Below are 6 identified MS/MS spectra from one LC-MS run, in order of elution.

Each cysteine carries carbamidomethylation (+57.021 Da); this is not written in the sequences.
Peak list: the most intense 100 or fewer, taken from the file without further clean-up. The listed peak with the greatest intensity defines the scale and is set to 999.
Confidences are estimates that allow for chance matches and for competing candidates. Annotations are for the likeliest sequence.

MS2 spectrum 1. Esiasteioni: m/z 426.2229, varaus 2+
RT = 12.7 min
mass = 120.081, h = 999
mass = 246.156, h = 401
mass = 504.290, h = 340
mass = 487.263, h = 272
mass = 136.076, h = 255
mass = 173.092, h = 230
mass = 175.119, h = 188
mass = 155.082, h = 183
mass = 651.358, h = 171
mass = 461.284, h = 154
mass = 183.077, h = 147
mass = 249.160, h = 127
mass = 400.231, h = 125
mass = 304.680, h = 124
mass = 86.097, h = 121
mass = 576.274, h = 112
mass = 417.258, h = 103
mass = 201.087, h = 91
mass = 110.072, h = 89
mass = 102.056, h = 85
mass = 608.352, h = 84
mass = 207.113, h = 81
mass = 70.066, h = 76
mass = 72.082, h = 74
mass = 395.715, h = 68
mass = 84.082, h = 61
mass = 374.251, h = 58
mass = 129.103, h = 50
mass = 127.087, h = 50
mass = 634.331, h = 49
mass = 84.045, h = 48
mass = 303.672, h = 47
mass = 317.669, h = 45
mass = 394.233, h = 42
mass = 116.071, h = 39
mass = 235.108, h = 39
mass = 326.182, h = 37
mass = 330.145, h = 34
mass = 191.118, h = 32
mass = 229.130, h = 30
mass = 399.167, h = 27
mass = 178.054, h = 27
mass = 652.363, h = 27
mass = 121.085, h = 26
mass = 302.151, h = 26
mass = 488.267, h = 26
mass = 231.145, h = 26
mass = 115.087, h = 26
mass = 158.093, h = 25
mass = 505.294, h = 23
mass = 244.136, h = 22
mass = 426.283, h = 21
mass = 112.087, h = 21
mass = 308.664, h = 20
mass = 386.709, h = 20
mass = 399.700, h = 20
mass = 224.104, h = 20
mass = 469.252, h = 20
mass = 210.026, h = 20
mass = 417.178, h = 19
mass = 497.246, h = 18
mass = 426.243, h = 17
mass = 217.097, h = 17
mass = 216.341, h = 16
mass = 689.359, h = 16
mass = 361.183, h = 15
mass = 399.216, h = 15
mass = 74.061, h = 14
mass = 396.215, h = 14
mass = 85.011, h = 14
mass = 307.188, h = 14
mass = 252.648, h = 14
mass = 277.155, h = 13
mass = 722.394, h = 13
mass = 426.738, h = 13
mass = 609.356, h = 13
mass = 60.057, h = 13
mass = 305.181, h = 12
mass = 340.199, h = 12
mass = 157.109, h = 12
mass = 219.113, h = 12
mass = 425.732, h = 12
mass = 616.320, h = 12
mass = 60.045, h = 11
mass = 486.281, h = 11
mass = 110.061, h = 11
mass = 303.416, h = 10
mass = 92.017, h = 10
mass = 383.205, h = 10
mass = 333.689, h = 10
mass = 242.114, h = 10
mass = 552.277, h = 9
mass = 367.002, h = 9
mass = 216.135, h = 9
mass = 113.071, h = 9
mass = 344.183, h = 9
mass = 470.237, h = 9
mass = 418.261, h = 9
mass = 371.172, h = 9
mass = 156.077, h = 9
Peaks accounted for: y1 (175.119) | y2 (246.156) | y3 (417.258) | y4 (504.290) | y4^2 (252.648) | y5 (651.358) | y5^2 (326.182) | y6 (722.394) | b2 (201.087) | y1-H2O (157.109) | y1-NH3 (158.093) | y2-NH3 (229.130) | y3-NH3 (400.231) | y4-H2O (486.281) | y4-NH3 (487.263) | y4-NH3^2 (244.136) | y5-NH3 (634.331) | y5-NH3^2 (317.669) | b2-H2O (183.077) | b3-H2O (330.145) | b4-H2O (417.178) | a1 (102.056) | a2 (173.092) | AF-CO internal (191.118) | FS-CO internal (207.113) | FS-H2O internal (217.097) | AF internal (219.113) | FS internal (235.108) | Imm-S (60.045) | Imm-E-H2O (84.045) | Imm-R-NH3 (112.087) | Imm-F (120.081) | Imm-F isotope (121.085) | y3 isotope (418.261) | y4-NH3 isotope (488.267) | y4 isotope (505.294) | y5 isotope (652.363)
Candidates, best first:
1. EAFSK[+43.0058]AR [0.90]
Mods: carbamylation on K5
Calculated mass: 850.4297 Da
Precursor error: +1.8 ppm
Bonds covered: 6 of 6
Species: Candidatus Nitrospira

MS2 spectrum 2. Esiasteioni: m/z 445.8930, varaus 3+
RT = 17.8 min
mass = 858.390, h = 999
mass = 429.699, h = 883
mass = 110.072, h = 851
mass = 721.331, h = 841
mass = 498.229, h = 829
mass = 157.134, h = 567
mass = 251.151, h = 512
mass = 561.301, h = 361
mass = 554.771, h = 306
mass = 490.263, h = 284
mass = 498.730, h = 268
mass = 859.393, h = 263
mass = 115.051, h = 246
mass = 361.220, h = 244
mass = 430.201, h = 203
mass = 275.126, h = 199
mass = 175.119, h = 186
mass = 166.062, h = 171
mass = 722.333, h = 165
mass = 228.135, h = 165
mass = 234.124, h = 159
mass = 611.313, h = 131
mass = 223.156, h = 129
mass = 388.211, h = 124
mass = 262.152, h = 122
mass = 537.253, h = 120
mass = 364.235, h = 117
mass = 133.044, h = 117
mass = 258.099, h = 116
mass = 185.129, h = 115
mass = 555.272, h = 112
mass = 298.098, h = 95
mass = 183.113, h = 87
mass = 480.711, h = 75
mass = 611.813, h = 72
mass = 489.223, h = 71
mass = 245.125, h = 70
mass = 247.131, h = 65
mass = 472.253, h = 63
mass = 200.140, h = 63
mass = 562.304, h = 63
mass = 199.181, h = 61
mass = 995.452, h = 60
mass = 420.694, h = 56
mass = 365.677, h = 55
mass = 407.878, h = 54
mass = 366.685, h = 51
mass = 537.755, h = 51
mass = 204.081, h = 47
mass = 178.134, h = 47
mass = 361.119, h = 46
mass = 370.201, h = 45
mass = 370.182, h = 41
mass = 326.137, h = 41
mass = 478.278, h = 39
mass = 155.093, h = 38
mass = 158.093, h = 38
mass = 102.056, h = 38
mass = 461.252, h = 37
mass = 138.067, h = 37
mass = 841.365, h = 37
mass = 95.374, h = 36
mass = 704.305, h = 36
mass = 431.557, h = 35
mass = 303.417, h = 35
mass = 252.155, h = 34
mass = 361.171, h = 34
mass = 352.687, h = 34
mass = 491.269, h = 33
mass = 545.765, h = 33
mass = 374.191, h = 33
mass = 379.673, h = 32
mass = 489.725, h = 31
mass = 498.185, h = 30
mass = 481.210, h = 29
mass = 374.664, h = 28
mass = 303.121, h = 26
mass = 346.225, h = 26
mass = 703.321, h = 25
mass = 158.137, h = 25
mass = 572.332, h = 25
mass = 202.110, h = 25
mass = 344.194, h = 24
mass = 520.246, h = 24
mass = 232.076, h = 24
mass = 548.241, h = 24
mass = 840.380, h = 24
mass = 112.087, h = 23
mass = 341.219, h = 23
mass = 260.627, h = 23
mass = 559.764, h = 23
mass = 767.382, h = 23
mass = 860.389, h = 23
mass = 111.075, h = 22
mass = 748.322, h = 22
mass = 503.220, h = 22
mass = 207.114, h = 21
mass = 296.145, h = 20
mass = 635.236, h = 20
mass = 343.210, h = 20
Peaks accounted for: y1 (175.119) | y2 (262.152) | y3 (361.220) | y4 (490.263) | y5 (561.301) | y6 (721.331) | y6^2 (361.171) | y7 (858.390) | y7^2 (429.699) | y8 (995.452) | y8^2 (498.229) | y9^2 (554.771) | y9^3 (370.182) | y10^2 (611.313) | y10^3 (407.878) | b1 (115.051) | b2 (228.135) | b3 (341.219) | b4 (478.278) | y1-NH3 (158.093) | y2-NH3 (245.125) | y3-H2O (343.210) | y3-NH3 (344.194) | y4-H2O (472.253) | y6-H2O (703.321) | y6-NH3 (704.305) | y7-H2O (840.380) | y7-NH3 (841.365) | y7-H2O^2 (420.694) | y8-H2O^2 (489.223) | y9-H2O^2 (545.765) | a2 (200.140) | CA-CO internal (204.081) | LH-CO internal (223.156) | CA internal (232.076) | HH-CO internal (247.131) | LH internal (251.151) | HH internal (275.126) | HC internal (298.098) | CAE internal (361.119) | ILH internal (364.235) | LHH internal (388.211) | LHHC internal (548.241) | Imm-E (102.056) | Imm-H (110.072) | Imm-R-NH3 (112.087) | Imm-C(cam) (133.044) | Imm-H isotope (111.075) | LH internal isotope (252.155) | y7^2 isotope (430.201) | y8-H2O^2 isotope (489.725) | y4 isotope (491.269) | y8^2 isotope (498.730) | y9^2 isotope (555.272) | y5 isotope (562.304) | y10^2 isotope (611.813) | y6 isotope (722.333) | y7 isotope (859.393) | y7 2nd isotope (860.389)
Candidates, best first:
1. [+43.0058]-AILHHCAEVSR [0.90]
Mods: carbamylation on the N-terminus
Calculated mass: 1334.6514 Da
Precursor error: +4.3 ppm
Bonds covered: 10 of 10
Species: Candidatus Nitrospira

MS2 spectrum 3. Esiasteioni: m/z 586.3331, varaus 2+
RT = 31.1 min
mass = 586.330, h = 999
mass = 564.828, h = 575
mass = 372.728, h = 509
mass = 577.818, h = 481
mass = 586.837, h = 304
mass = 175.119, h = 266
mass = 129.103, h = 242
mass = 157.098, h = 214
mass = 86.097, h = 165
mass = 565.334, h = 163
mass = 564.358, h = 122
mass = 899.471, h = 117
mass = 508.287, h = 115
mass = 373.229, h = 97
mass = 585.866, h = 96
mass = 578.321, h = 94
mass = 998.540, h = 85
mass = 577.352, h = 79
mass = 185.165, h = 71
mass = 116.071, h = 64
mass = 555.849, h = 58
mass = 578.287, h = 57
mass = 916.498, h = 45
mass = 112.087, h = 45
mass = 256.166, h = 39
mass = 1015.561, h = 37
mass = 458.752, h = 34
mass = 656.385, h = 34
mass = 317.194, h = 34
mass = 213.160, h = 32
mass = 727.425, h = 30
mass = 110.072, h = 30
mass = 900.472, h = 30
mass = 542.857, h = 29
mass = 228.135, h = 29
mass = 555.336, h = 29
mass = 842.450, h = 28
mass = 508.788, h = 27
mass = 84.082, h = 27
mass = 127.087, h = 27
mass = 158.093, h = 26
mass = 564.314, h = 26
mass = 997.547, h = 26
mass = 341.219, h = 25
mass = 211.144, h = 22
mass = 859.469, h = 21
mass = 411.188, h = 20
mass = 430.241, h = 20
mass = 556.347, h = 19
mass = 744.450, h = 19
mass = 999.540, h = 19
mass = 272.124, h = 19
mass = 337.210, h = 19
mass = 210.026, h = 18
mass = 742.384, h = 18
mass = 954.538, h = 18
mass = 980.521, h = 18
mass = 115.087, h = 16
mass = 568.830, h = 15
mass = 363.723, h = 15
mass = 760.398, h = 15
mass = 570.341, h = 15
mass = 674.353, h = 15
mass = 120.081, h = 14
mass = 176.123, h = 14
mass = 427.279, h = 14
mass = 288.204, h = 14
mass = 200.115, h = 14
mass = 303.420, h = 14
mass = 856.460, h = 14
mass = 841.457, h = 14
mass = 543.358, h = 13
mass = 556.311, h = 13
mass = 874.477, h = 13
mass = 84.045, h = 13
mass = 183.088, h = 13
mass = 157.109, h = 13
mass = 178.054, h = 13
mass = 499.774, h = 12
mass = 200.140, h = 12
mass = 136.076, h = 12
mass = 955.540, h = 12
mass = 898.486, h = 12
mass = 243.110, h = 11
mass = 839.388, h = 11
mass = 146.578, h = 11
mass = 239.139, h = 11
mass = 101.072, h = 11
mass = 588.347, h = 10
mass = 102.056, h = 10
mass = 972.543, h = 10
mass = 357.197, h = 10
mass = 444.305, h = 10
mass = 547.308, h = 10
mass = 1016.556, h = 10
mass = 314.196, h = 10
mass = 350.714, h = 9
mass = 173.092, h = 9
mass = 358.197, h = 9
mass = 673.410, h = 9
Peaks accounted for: y1 (175.119) | y3 (444.305) | y5 (673.410) | y5^2 (337.210) | y6 (744.450) | y6^2 (372.728) | y7 (859.469) | y7^2 (430.241) | y8 (916.498) | y8^2 (458.752) | y9 (1015.561) | y9^2 (508.287) | b1 (157.098) | b2 (256.166) | b9 (997.547) | y1-H2O (157.109) | y1-NH3 (158.093) | y2-NH3 (314.196) | y3-NH3 (427.279) | y4-NH3 (555.336) | y5-NH3 (656.385) | y6-NH3 (727.425) | y6-H2O^2 (363.723) | y7-NH3 (842.450) | y8-H2O (898.486) | y8-NH3 (899.471) | y9-NH3 (998.540) | y9-NH3^2 (499.774) | b9-NH3 (980.521) | a1 (129.103) | precursor-NH3^2 (577.818) | precursor^2 (586.330) | AT internal (173.092) | VGD internal (272.124) | Imm-Q-NH3 (84.045) | Imm-L/I (86.097) | Imm-Q (101.072) | Imm-R-NH3 (112.087) | y1 isotope (176.123) | y6^2 isotope (373.229) | y9^2 isotope (508.788) | precursor-NH3^2 isotope (578.321) | precursor^2 isotope (586.837) | y8-NH3 isotope (900.472) | y9-NH3 isotope (999.540) | y9 isotope (1016.556)
Candidates, best first:
1. [+43.0058]-IVGDATQLRR [0.85]
Mods: carbamylation on the N-terminus
Calculated mass: 1170.6469 Da
Precursor error: +4.0 ppm
Bonds covered: 7 of 9
Species: Candidatus Nitrospira

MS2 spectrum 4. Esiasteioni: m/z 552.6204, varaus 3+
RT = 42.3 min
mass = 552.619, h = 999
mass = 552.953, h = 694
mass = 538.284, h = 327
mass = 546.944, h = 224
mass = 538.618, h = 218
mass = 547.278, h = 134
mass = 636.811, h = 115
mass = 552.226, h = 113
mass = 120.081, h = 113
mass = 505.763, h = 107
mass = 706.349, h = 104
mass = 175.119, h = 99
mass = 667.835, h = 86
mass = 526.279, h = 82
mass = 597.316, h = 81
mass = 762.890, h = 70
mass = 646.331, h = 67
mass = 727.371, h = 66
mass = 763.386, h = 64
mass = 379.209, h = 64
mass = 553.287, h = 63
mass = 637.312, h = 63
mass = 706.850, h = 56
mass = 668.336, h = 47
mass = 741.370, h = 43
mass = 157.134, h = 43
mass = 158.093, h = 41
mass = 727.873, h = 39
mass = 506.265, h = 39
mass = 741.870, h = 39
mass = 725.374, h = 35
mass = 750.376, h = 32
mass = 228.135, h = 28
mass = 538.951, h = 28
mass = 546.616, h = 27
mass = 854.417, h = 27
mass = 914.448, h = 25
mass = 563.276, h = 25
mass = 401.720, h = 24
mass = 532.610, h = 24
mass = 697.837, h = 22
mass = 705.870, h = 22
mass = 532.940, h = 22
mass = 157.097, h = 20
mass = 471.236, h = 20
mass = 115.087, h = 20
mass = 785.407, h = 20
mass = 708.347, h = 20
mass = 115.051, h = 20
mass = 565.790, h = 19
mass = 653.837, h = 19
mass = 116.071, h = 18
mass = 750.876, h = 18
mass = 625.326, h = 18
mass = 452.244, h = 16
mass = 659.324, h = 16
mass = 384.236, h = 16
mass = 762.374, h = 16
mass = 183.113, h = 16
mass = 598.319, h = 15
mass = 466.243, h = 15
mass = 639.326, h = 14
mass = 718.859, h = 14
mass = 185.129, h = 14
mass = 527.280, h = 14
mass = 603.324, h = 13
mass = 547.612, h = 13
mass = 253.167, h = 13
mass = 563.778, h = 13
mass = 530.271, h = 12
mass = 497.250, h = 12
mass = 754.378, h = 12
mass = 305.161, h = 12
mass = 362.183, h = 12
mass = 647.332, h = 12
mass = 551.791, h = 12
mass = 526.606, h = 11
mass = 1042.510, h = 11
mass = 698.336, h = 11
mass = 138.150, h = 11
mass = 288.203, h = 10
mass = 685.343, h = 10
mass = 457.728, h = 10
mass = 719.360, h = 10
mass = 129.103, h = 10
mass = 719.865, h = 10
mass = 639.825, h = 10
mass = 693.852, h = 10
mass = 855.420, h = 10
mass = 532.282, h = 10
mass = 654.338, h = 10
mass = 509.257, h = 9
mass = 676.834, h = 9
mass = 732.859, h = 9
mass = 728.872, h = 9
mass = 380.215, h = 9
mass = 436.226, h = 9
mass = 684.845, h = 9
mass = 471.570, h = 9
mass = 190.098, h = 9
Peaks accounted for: y1 (175.119) | y3 (379.209) | y4 (526.279) | y5 (597.316) | y6 (725.374) | y7 (854.417) | y8^2 (505.763) | y9^2 (563.276) | y10^2 (636.811) | b1 (115.051) | b2 (228.135) | b3 (384.236) | b5 (646.331) | b6^2 (401.720) | b7^2 (466.243) | b8^2 (530.271) | b9^2 (565.790) | b10^2 (639.326) | b11^2 (667.835) | b12^2 (741.370) | y1-NH3 (158.093) | y2-NH3 (305.161) | y3-NH3 (362.183) | y4-NH3 (509.257) | y6-NH3 (708.347) | y8-NH3^2 (497.250) | y11-NH3^2 (706.349) | y12-NH3^2 (762.890) | b6-NH3 (785.407) | b7-NH3 (914.448) | b7-NH3^2 (457.728) | b8-NH3 (1042.510) | b11-NH3^2 (659.324) | b12-NH3^2 (732.859) | precursor-H2O^3 (546.616) | precursor-NH3^3 (546.944) | precursor^3 (552.619) | Imm-F (120.081) | y3 isotope (380.215) | y8^2 isotope (506.265) | y4 isotope (527.280) | precursor-NH3^3 isotope (547.278) | precursor-NH3^3 2nd isotope (547.612) | precursor^3 isotope (552.953) | precursor^3 2nd isotope (553.287) | y9^2 isotope (563.778) | y5 isotope (598.319) | y10^2 isotope (637.312) | b10^2 isotope (639.825) | b5 isotope (647.332) | b11^2 isotope (668.336) | y11-NH3^2 isotope (706.850) | b12^2 isotope (741.870) | y12-NH3^2 isotope (763.386) | y7 isotope (855.420)
Candidates, best first:
1. [+43.0058]-ALRFDREQAFGFR [0.85]
Mods: carbamylation on the N-terminus
Calculated mass: 1654.8328 Da
Precursor error: +3.9 ppm
Bonds covered: 12 of 12
Species: Candidatus Nitrospira

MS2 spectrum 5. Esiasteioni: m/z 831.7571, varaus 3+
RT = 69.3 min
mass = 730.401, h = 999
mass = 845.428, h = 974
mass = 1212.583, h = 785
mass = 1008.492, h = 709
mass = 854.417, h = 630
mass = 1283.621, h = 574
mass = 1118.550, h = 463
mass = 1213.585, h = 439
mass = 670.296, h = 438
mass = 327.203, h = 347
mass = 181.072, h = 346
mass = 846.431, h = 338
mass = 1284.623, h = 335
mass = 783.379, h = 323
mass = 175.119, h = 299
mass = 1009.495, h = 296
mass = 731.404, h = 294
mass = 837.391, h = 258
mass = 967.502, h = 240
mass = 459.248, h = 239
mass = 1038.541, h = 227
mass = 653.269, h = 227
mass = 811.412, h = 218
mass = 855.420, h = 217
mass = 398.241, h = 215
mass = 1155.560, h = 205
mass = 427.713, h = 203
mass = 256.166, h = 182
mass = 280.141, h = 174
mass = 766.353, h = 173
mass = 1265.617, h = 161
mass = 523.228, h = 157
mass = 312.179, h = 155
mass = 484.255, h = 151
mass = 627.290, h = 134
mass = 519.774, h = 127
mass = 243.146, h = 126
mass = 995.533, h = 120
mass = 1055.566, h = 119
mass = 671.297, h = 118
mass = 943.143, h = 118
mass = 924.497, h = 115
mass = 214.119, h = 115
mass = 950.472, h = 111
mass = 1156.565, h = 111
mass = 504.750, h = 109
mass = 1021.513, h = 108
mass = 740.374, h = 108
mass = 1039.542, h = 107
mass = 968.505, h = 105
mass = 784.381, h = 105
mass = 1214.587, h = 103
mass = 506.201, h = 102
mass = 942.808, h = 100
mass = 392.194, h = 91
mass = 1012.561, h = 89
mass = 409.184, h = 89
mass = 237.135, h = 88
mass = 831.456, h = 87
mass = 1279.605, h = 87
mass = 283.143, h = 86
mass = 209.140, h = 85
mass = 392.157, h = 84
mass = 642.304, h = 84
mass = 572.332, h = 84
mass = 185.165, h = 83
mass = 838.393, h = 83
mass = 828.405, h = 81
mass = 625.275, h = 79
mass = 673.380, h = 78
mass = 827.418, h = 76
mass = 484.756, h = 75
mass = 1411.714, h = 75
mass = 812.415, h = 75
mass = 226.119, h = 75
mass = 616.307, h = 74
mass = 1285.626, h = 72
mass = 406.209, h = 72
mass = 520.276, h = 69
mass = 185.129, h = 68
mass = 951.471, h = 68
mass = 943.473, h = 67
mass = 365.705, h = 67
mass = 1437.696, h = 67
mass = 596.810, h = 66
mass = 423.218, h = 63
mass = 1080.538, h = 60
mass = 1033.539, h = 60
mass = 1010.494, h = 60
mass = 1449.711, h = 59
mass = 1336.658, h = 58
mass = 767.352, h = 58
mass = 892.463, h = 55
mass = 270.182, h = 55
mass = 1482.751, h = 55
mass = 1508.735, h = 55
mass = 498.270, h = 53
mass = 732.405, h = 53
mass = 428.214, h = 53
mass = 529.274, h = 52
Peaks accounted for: y1 (175.119) | y2 (312.179) | y3 (459.248) | b2 (237.135) | b5 (627.290) | b6 (740.374) | b7 (854.417) | b7^2 (427.713) | b8 (967.502) | b8^2 (484.255) | b9 (1038.541) | b9^2 (519.774) | b7-NH3 (837.391) | b8-NH3 (950.472) | b9-NH3 (1021.513) | a2 (209.140) | b7^2 isotope (428.214) | b8^2 isotope (484.756) | b9^2 isotope (520.276) | b7-NH3 isotope (838.393) | b7 isotope (855.420) | b8-NH3 isotope (951.471) | b8 isotope (968.505) | b9 isotope (1039.542)
Candidates, best first:
1. HVENFLNLARLGFFDGTTFHR picked at isotope +2 [0.90]
Mods: none
Calculated mass: 2490.2557 Da
Bonds covered: 9 of 20
Species: Candidatus Nitrospira

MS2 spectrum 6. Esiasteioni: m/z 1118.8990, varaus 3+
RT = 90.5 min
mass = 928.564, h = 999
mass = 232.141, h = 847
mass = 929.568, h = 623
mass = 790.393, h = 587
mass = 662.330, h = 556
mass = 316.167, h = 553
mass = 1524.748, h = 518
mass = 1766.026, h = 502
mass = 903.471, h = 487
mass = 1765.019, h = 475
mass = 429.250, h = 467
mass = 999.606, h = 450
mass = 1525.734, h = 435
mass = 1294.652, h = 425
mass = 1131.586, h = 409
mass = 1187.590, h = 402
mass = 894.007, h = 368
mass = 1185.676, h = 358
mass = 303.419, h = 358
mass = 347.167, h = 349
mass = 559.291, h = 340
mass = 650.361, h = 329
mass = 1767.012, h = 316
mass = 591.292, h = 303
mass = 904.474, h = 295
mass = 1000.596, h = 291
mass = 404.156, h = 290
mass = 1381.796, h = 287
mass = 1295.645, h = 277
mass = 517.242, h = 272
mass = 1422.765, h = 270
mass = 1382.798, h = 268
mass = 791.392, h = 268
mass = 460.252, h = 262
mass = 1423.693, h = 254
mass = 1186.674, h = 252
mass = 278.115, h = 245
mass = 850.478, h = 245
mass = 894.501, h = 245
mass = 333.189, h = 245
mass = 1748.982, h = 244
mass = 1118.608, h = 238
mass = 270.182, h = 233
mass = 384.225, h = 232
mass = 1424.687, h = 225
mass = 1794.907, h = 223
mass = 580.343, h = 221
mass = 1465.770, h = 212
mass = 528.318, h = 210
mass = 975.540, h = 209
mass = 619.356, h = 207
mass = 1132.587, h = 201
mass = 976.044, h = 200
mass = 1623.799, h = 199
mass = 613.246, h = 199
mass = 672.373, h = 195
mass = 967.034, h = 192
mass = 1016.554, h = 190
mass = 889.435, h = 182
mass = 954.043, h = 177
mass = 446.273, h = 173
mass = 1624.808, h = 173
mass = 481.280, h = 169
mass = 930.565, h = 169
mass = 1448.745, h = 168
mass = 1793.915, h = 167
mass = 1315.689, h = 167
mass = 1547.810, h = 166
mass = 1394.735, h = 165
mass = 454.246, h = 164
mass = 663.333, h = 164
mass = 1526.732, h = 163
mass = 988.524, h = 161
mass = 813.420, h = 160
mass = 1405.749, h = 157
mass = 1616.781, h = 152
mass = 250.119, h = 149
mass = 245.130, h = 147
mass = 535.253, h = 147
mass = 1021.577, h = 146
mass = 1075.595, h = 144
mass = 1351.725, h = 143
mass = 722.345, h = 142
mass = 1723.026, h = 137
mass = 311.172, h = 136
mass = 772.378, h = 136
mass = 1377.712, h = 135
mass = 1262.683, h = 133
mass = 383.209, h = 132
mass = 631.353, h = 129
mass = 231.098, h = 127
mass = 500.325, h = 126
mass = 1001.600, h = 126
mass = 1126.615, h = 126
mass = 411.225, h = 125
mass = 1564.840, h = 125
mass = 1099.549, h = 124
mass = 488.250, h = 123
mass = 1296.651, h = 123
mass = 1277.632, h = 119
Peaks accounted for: y2 (232.141) | y3 (347.167) | y4 (460.252) | y5 (591.292) | y6 (662.330) | y7 (790.393) | y8 (903.471) | y9 (1016.554) | y10 (1131.586) | y11 (1294.652) | y12 (1423.693) | y13 (1524.748) | y14 (1623.799) | y16 (1793.915) | b2 (278.115) | b5 (535.253) | b16 (1616.781) | y7-H2O (772.378) | y11-NH3 (1277.632) | b4-H2O (404.156) | b5-H2O (517.242) | b8-NH3 (813.420) | a2 (250.119) | VGI internal (270.182) | PVVD internal (411.225) | y6 isotope (663.333) | y7 isotope (791.392) | y8 isotope (904.474) | y10 isotope (1132.587) | y11 isotope (1295.645) | y11 2nd isotope (1296.651) | y12 isotope (1424.687) | y14 isotope (1624.808) | y16 isotope (1794.907)
Candidates, best first:
1. NYGSLPVVDEEGTVVGIVTEYDLLQAMIDGR picked at isotope +2 [0.99]
Mods: none
Calculated mass: 3351.6544 Da
Bonds covered: 17 of 30
Species: Candidatus Nitrospira

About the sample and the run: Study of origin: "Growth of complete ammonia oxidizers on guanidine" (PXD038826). The sample material stems from Candidatus Nitrospira inopinata. The protease used was trypsin. Acquired on Q Exactive HF with HCD.